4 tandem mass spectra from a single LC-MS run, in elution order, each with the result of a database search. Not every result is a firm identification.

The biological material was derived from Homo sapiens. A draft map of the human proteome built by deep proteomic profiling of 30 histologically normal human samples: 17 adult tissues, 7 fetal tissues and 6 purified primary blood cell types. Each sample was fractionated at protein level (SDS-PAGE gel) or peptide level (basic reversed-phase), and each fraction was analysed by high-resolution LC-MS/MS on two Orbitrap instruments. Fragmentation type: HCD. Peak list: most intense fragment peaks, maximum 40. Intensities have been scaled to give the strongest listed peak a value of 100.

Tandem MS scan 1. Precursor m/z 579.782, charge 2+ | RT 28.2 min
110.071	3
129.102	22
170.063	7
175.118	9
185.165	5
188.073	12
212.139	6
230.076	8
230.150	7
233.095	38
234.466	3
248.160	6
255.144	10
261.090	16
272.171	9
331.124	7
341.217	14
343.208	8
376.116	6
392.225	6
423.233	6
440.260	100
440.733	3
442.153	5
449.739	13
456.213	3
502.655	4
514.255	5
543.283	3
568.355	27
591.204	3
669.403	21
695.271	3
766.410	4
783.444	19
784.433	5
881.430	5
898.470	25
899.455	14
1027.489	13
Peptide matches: {"MEDNTKPAPR": 0.99}
Fragment annotation: 175.12 y1 | 212.14 int TK-H2O | 230.08 int DN | 230.15 int TK | 233.10 a2 | 255.14 y2-NH3 | 261.09 b2 | 272.17 y2 | 331.12 int DNT | 343.21 y3 | 376.12 b3 | 392.23 y7++ | 423.23 y4-NH3 | 440.26 y4 | 440.73 y8-H2O++ | 449.74 y8++ | 514.26 y9++ | 568.36 y5 | 591.20 b5 | 669.40 y6 | 766.41 y7-NH3 | 783.44 y7 | 898.47 y8

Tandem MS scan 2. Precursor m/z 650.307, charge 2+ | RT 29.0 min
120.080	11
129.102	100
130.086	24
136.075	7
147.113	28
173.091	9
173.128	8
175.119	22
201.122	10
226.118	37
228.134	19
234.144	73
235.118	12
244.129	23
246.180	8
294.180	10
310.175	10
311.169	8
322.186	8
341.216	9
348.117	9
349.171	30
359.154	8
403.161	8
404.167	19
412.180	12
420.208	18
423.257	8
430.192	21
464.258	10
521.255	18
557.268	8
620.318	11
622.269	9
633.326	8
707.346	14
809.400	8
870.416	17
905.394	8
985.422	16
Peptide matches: {"ADKDYSVTAN[Deamidated]SK": 0.99}
Fragment annotation: 129.10 y1-H2O | 130.09 y1-NH3 | 136.08 immonium Y | 147.11 y1 | 173.09 int TA | 173.13 int VT-CO | 201.12 int VT | 234.14 y2 | 244.13 int DK | 349.17 y3 | 359.15 int DKD | 412.18 b4-H2O | 420.21 y4 | 430.19 b4 | 521.26 y5 | 557.27 y10++ | 620.32 y6 | 870.42 y8

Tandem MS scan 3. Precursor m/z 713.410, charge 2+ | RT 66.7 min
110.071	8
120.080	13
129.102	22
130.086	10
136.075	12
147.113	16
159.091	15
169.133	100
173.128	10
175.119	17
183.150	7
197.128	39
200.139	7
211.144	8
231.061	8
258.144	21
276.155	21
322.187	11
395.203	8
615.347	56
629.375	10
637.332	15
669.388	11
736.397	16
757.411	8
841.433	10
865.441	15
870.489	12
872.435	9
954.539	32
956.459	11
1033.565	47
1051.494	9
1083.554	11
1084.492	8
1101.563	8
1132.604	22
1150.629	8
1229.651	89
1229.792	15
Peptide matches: {"PVPVYLRPLDEK": 0.99}
Fragment annotation: 129.10 y1-H2O | 130.09 y1-NH3 | 136.08 immonium Y | 147.11 y1 | 169.13 a2 | 183.15 int PL-CO | 197.13 b2 | 211.14 int PL | 258.14 y2-H2O | 276.16 y2 | 615.35 y10++ | 629.38 int PVYLR | 669.39 b6 | 757.41 y6 | 1033.57 y8

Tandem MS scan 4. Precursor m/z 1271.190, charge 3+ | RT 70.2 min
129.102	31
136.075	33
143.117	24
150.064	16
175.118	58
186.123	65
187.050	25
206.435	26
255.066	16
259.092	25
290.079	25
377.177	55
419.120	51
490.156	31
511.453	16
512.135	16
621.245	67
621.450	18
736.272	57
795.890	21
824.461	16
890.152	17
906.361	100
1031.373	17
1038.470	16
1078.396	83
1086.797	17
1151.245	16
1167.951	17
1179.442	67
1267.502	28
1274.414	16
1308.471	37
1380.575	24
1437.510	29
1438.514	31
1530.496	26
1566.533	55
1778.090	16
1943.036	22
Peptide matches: {"VAGKPGDFGYC[Carbamidomethyl]DLNYC[Carbamidomethyl]EEAVEEETGDGLDEDSDR": 0.60}
Fragment annotation: 136.08 immonium Y | 143.12 a2 | 175.12 y1 | 377.18 y3 | 419.12 int C[Carbamidomethyl]EE | 621.25 y5 | 736.27 y6